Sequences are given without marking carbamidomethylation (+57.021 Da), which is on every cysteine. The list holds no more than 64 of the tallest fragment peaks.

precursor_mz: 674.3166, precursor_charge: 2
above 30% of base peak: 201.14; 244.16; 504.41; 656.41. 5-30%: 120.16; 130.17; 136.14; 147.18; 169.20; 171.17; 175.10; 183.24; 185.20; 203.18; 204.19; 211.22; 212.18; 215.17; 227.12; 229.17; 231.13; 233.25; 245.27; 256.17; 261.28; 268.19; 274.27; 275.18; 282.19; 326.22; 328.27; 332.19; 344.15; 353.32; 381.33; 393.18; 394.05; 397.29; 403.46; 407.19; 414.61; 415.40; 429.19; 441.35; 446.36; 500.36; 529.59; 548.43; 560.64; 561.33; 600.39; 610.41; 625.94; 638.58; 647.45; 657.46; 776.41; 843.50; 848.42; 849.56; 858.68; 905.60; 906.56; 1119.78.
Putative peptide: EVDVEEVGESAGK, probability 99%
PTMs: none
Calculated mass: 1346.6202 Da
Intensity explained: 19%
Cleavages seen: 7 of 12
Source protein: RNA-binding S4 domain-containing protein (DR_0787, Q9RW82)
Residues: 138-150
Neutral mass: 1346.619 Da
Order not fixed by the main ion series: E1-V2, G8-G12
Annotation: 130.17 y1-NH3, 147.18 y1, 201.14 a2, 211.22 b2-H2O, 229.17 b2, 326.22 b3-H2O, 344.15 b3, 548.43 y6, 647.45 y7, 776.41 y8, 905.60 y9, 906.56 y9 isotope

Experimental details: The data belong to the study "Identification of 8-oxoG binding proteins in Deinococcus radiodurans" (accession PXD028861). The sample originates from Deinococcus radiodurans R1 = ATCC 13939 = DSM 20539. Sample conditions: strain: R1 (ATCC 13939); material: whole-cell lysate; genotype: wild type; treatment: 8-oxoG-modified RNA bait; medium: TGY; time: harvested at OD600 0.8; extract: RNA affinity pull-down eluate. The sample was digested using trypsin. Fragmentation technique: HCD. The fragment scans are low resolution (about ±0.5 m/z).